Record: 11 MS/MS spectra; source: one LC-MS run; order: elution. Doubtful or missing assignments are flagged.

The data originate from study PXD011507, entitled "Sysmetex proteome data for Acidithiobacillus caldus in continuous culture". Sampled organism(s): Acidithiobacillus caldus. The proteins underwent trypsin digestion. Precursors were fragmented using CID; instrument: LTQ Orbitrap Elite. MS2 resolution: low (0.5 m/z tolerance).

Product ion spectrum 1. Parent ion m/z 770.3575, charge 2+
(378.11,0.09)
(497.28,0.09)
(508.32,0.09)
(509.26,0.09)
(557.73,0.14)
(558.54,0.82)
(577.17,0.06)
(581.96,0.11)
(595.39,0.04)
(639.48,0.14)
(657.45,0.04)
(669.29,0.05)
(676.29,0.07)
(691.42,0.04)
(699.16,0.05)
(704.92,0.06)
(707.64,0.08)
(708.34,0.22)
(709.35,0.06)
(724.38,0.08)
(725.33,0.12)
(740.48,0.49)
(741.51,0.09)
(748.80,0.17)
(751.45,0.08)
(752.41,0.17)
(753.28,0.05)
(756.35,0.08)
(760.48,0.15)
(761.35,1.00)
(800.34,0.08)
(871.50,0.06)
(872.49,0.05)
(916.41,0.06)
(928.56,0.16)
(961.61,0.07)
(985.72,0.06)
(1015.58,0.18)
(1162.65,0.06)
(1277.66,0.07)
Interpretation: MMDFSGMPAAEKPK
Certainty: 99%
Alternatives: none found
PTMs: none
Matched intensity: 50%
Peak identities: y7 = 740.48, y8 = 871.50, y9 = 928.56, y10 = 1015.58, y10²⁺ = 508.32, y11 = 1162.65, y11²⁺ = 581.96, y12 = 1277.66, y12²⁺ = 639.48, y13²⁺ = 704.92, b3 = 378.11, b6 = 669.29, b7 = 800.34, a4 = 497.28, p-H2O²⁺ = 761.35, y7 13C = 741.51

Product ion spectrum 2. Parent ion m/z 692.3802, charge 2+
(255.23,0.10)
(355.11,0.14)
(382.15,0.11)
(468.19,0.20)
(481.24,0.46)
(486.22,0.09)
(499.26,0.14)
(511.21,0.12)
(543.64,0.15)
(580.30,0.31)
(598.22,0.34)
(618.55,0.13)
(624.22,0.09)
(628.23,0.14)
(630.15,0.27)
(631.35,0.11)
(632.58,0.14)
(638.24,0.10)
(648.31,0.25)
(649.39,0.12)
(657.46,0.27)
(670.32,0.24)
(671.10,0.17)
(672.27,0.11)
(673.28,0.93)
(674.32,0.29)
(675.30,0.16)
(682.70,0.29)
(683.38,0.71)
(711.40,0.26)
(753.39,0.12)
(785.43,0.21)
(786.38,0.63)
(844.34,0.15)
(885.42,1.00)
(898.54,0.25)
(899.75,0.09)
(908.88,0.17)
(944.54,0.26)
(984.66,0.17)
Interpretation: GGIATVVIPADNEK
Certainty: 90%
Alternatives: none found
PTMs: none
Matched intensity: 52%
From protein: Lon protease (lon, A0A1E7YVH2)
Peak identities: y6 = 673.28, y7 = 786.38, y8 = 885.42, b6 = 499.26, b7 = 598.22, b8 = 711.40, b5-H2O = 382.15, b6-H2O = 481.24, b7-H2O = 580.30, p-H2O²⁺ = 683.38, y6 13C = 674.32

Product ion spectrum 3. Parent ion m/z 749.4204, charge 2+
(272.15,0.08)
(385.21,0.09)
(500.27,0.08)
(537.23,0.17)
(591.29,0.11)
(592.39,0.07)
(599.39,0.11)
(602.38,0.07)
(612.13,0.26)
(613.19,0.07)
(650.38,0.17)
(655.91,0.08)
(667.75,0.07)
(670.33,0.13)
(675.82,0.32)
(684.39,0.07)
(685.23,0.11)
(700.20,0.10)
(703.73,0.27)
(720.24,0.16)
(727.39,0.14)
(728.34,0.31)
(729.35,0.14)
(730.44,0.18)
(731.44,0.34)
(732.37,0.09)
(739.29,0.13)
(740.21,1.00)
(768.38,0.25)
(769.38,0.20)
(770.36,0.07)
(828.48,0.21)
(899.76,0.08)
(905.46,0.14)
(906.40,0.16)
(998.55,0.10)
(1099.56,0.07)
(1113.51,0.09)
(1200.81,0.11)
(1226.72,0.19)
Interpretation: VVVTGDVTQVDLPR
Certainty: 99%
Alternatives: none found
PTMs: none
Matched intensity: 39%
From protein: PhoH-like protein (BAE27_08835, A0A1E7YLZ5)
Peak identities: y2 = 272.15, y3 = 385.21, y4 = 500.27, y5 = 599.39, y6 = 727.39, y7 = 828.48, y10 = 1099.56, y12²⁺ = 650.38, y13²⁺ = 700.20, b7 = 670.33, b10 = 998.55, b11 = 1113.51, b12 = 1226.72, p-H2O²⁺ = 740.21

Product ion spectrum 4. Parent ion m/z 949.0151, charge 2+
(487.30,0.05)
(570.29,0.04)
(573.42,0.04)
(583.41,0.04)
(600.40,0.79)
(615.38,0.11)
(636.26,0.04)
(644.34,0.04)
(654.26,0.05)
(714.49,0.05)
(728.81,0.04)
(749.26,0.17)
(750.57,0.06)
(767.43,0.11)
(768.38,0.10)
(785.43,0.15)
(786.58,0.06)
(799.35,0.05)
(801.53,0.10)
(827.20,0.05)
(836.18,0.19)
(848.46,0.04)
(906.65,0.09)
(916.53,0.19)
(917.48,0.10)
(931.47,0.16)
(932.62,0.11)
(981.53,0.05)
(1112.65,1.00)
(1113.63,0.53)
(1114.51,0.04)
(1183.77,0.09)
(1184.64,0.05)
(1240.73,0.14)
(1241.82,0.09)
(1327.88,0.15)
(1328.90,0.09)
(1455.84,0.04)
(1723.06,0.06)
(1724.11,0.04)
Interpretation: LLSQQSGAPVDSVQQALR
Certainty: 99%
Alternatives: none found
PTMs: none
Matched intensity: 65%
Peak identities: y4 = 487.30, y5 = 615.38, y7 = 801.53, y8 = 916.53, y10 = 1112.65, y11 = 1183.77, y12 = 1240.73, y13 = 1327.88, y14 = 1455.84, y16²⁺ = 836.18, b5 = 570.29, b8 = 785.43, b10 = 981.53, b17 = 1723.06, y11-H2O²⁺ = 583.41, y16-H2O²⁺ = 827.20, b8-H2O = 767.43, b8 13C = 786.58, y8 13C = 917.48, y10 13C = 1113.63, y11 13C = 1184.64, y12 13C = 1241.82, y13 13C = 1328.90, b17 13C = 1724.11

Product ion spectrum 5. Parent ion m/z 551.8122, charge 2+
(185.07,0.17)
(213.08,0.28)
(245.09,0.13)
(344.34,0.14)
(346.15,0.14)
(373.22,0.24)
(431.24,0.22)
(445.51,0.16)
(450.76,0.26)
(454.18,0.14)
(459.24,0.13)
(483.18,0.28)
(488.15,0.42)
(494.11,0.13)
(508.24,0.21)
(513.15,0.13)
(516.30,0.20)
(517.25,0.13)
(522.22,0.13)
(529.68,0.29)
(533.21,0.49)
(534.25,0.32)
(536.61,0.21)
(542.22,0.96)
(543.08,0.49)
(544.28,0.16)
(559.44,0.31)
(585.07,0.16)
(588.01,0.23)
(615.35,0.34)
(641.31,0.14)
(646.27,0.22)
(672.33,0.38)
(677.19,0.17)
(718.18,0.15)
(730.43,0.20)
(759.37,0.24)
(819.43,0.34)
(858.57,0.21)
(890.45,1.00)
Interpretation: LVAFLADPEK
Certainty: 99%
Alternatives: none found
PTMs: none
Matched intensity: 39%
Peak identities: y3 = 373.22, y4 = 488.15, y5 = 559.44, y6 = 672.33, y7 = 819.43, y8 = 890.45, b2 = 213.08, b4 = 431.24, b6 = 615.35, b7 = 730.43, a2 = 185.07, a5 = 516.30

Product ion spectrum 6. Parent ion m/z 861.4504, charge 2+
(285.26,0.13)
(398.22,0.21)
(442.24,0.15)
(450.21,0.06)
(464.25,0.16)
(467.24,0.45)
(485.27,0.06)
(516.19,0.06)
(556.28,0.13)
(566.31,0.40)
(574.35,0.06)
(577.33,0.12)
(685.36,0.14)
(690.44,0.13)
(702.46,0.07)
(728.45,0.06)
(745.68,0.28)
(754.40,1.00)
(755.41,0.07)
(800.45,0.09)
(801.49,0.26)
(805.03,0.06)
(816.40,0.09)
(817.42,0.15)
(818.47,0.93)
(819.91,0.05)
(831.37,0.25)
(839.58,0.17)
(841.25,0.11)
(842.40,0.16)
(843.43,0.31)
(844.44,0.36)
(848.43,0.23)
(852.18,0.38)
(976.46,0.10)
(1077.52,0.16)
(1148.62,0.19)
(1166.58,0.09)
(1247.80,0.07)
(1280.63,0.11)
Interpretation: ITPYVATQYENPLGR
Certainty: 99%
Alternatives: none found
PTMs: none
Matched intensity: 40%
From protein: Pilus assembly protein PilP (BAE27_14555, A0A1E7YJC8)
Peak identities: y4 = 442.24, y6 = 685.36, y7 = 848.43, y8 = 976.46, y9 = 1077.52, y10 = 1148.62, y11 = 1247.80, y13²⁺ = 754.40, y14²⁺ = 805.03, b5 = 574.35, b10 = 1166.58, b11 = 1280.63, y7-NH3 = 831.37, b7-H2O = 728.45, y5 or b5-H2O = 556.28, p-H2O²⁺ = 852.18

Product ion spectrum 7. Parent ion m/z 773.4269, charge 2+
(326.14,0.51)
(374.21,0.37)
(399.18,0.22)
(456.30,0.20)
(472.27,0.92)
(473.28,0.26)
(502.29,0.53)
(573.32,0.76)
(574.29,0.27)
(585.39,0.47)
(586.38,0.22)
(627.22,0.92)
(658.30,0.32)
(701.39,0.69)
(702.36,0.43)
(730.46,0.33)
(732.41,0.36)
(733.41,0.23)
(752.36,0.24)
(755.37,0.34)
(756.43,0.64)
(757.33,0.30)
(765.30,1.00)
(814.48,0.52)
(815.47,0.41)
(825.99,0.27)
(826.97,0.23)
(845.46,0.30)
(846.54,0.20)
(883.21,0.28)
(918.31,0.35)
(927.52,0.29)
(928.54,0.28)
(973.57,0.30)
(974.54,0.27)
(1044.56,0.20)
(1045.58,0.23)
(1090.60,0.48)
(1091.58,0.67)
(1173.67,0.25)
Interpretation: VGDAIYILQAQAQR
Certainty: 99%
Alternatives: none found
PTMs: none
Matched intensity: 34%
From protein: Chaperone SurA (surA, A0A1E7YMV1)
Peak identities: y3 = 374.21, y4 = 502.29, y5 = 573.32, y6 = 701.39, y7 = 814.48, y8 = 927.52, y9 = 1090.60, b5 = 456.30, b7 = 732.41, b8 = 845.46, b9 = 973.57, b10 = 1044.56, y5 13C = 574.29, b8 13C = 846.54

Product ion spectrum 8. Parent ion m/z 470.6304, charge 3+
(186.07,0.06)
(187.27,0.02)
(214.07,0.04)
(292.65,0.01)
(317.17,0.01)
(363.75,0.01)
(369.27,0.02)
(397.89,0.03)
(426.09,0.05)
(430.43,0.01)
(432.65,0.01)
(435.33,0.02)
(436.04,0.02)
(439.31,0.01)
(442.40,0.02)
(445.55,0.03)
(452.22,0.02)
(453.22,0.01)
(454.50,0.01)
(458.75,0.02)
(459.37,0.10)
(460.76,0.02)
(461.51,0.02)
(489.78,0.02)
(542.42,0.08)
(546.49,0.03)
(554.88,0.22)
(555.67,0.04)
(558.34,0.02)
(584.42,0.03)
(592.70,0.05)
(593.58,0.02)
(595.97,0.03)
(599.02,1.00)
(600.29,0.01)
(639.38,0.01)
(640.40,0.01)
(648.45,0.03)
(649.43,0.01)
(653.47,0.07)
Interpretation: NVLDVTAIPVLKK
Certainty: 99%
Alternatives: none found
PTMs: none
Matched intensity: 55%
From protein: 3-deoxy-7-phosphoheptulonate synthase (BAE27_06605, A0A1E7YZJ6)
Peak identities: y5 = 584.42, y10²⁺ = 542.42, y11²⁺ = 599.02, y12²⁺ = 648.45, b2 = 214.07, a2 = 186.07

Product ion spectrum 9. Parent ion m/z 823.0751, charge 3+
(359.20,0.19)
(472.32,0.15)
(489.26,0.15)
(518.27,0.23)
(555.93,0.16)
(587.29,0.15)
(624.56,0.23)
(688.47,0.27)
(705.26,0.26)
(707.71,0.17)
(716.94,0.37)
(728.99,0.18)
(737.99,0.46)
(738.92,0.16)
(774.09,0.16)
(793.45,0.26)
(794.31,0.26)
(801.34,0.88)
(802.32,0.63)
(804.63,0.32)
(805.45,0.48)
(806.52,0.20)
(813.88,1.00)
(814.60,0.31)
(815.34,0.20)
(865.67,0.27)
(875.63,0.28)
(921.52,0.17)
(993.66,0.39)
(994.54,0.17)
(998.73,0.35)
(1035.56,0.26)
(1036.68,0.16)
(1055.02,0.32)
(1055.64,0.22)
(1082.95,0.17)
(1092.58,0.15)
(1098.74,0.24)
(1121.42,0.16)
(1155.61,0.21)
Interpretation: HRNETVLANPDQVQFMDISPR
Certainty: 90%
Alternatives: none found
PTMs: none
Matched intensity: 43%
Peak identities: y3 = 359.20, y4 = 472.32, y5 = 587.29, y7 = 865.67, y8 = 993.66, y9 = 1092.58, y12²⁺ = 716.94, y13²⁺ = 774.09, b8 = 921.52, b9 = 1035.56, b11²⁺ = 624.56, b12²⁺ = 688.47, b13²⁺ = 737.99, b15²⁺ = 875.63, b17²⁺ = 998.73, b18²⁺ = 1055.02, b19²⁺ = 1098.74, b13-H2O²⁺ = 728.99, y8 13C = 994.54, b9 13C = 1036.68

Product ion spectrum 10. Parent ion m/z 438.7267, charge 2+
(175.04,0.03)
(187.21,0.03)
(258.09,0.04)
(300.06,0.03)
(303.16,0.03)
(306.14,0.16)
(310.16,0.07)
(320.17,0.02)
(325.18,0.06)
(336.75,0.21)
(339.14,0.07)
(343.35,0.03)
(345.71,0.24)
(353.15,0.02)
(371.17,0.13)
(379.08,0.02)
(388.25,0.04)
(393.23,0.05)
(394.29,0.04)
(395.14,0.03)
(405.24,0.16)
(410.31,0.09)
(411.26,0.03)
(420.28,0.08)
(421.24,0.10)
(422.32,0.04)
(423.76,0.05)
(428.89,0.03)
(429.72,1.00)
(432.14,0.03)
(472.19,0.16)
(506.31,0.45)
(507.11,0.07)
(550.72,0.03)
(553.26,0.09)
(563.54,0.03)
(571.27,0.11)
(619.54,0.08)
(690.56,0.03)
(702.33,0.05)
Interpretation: SSVPTETR
Certainty: 60%
Alternatives: SSPVTETR [25%]
The peaks leave doubt about the order of one residue pair.
Peak identities (best match): y3 = 405.24, y4 = 506.31, b4 = 371.17, b5 = 472.19, y2-H2O = 258.09, y3-NH3 = 388.25, b4-H2O = 353.15, p-H2O²⁺ = 429.72, y4 13C = 507.11

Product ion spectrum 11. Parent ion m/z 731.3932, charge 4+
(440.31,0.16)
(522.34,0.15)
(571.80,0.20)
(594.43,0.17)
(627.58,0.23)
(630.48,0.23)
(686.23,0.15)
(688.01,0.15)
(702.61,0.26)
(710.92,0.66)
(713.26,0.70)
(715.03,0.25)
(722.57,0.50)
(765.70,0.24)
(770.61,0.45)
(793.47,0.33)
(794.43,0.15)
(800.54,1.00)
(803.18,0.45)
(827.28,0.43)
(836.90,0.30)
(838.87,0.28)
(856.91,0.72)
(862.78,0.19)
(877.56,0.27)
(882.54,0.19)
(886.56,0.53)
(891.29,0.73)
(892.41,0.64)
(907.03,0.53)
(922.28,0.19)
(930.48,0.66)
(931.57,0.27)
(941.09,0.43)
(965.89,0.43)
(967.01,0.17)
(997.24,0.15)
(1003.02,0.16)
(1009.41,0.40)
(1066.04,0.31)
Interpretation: TFAGPGGLTGALVQIDGHPNILYLTPDGK
Certainty: 90%
Alternatives: none found
PTMs: none
Matched intensity: 30%
From protein: Thiol:disulfide interchange protein (BAE27_10760, A0A1E7YL24)
Peak identities: y6 = 630.48, y7 = 793.47, y14²⁺ = 770.61, y15²⁺ = 827.28, y16²⁺ = 891.29, y16³⁺ = 594.43, y18²⁺ = 997.24, b11 = 930.48, b21²⁺ = 1009.41, b22²⁺ = 1066.04, y7 13C = 794.43, b11 13C = 931.57